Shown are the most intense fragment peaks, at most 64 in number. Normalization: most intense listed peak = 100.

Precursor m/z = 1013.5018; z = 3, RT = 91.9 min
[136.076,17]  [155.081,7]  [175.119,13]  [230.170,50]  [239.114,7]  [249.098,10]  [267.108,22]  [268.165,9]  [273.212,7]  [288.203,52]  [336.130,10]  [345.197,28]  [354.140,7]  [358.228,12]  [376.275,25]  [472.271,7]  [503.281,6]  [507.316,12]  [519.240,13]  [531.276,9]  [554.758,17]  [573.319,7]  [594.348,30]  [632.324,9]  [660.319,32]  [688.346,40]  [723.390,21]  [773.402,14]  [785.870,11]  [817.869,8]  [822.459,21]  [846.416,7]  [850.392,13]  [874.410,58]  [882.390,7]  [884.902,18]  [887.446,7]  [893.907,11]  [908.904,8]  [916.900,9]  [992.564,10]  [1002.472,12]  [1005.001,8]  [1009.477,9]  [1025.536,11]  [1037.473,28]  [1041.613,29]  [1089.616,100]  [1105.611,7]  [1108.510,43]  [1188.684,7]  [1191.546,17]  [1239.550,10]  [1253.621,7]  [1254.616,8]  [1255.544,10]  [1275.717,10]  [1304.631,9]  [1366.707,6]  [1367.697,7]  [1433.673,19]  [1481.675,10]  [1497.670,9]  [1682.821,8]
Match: [TMT6plex]-QNTDGEYAM[Oxidation]LEHESVPGIVESMK[TMT6plex]
Probability correct: 98%
Elemental formula: C124[13C]8H210N30[15N]2O45S2; Theoretical neutral mass: 3037.4778 Da; Precursor error: +1.9 ppm; Share of listed intensity explained: 63%; Bonds covered: 19 of 22; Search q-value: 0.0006; Residues whose order the peaks leave open: G5-E6, L10-E11, G17-I18
Assigned peaks:
136.076: imm. Y
155.081: int(PG)
230.170: cleaved tag
239.114: int(EH-CO)
249.098: int(EH-H2O)
267.108: int(EH)
268.165: int(PGI)
336.130: int(HES-H2O)
354.140: int(HES)
358.228: b1
376.275: y1
472.271: b2
507.316: y2
573.319: b3
594.348: y3
688.346: b4
723.390: y4
817.869: b12²⁺
822.459: y5
846.416: a6
874.410: b6
882.390: b13²⁺
916.900: b14-H2O²⁺
992.564: y7
1009.477: a7
1037.473: b7
1089.616: y8
1108.510: b8
1188.684: y9
1191.546: b9-CH4SO
1255.544: b9
1275.717: y10
1304.631: b10-CH4SO
1433.673: b11-CH4SO
1497.670: b11

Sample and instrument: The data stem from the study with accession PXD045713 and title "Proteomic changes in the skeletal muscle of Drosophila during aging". Source organism: Drosophila melanogaster. Digest: trypsin. Run on Orbitrap Fusion, fragmented with HCD.